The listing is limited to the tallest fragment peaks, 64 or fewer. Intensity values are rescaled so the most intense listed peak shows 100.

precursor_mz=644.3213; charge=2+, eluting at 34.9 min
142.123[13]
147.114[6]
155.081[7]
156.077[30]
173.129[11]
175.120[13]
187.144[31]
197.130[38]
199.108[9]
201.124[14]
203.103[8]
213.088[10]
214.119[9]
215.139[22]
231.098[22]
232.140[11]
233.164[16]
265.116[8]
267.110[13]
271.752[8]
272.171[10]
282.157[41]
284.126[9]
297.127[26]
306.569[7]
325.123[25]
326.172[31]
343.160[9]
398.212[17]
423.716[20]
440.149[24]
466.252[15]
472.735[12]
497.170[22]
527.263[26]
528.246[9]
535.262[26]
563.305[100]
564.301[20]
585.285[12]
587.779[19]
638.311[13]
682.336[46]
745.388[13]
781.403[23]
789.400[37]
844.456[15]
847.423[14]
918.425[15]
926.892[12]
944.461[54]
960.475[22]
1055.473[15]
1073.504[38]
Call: LTEYVFHLEH
Posterior probability: 0.99
PTMs: none
Monoisotopic mass: 1286.6295 Da
Error: -1.2 ppm
Bonds covered: 7 of 9
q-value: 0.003
Neutral mass: 1286.628 Da
Order taken from the database: H7-E9
Peak assignments: y7 at 944.461; y5 at 682.336; b2-H2O at 197.130; y8 at 1073.504; b3-H2O at 326.172; a2 at 187.144; y1 at 156.077; int FHLE at 527.263; y4 at 535.262; y6 at 781.403; b2 at 215.139; y9^2 at 587.779; y2-H2O at 267.110; y7^2 at 472.735; y8-H2O^2 at 528.246

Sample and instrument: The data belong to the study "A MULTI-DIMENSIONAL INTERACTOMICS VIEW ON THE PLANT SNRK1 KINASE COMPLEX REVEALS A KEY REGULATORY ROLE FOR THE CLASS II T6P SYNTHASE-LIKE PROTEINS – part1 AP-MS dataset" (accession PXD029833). The sample was sourced from Arabidopsis thaliana. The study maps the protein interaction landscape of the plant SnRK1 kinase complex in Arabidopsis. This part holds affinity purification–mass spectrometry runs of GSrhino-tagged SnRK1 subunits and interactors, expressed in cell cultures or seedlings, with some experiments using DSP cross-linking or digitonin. Proteolysis was carried out with trypsin.